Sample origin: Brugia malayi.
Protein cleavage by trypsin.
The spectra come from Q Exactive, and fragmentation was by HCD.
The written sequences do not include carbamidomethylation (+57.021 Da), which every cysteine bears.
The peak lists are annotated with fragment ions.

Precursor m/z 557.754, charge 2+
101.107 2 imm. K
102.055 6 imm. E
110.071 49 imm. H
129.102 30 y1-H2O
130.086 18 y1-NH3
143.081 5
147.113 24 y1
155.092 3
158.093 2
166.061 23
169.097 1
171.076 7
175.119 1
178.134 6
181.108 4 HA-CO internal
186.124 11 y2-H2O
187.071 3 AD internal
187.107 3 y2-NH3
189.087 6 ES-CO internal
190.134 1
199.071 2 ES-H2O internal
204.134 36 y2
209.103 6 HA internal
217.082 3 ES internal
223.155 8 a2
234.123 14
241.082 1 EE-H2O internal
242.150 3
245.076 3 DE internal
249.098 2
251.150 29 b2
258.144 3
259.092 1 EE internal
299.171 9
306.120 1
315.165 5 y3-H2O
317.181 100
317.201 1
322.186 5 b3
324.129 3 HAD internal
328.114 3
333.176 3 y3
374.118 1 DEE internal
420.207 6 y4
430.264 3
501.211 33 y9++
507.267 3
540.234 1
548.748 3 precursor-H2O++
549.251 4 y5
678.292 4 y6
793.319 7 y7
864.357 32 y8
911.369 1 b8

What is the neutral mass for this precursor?
By the relation M = (m/z − 1.00728) × 2, M is 1113.493 Da.

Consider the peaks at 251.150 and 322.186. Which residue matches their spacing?
Measured gap 71.036 versus residue mass 71.037: a match to alanine (A).

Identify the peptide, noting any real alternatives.
IHADEESEGK, probability 99%